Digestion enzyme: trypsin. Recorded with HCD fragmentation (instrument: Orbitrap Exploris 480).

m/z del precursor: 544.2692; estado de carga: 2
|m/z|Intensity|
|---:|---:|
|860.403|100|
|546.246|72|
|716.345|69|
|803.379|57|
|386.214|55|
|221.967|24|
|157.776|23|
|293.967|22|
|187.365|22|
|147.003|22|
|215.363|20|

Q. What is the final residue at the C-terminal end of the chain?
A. R = arginine.

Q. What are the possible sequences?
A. GGLGSGIC(cam)PNR
Reliability: 0.99

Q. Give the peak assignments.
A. y3 (386.214), y4 (546.246), y6 (716.345), y7 (803.379), y8 (860.403)

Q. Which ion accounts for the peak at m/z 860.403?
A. m/z 860.403 = y8; the last 8 residues (GSGICPNR), charge 1+.

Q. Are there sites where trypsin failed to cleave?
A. No.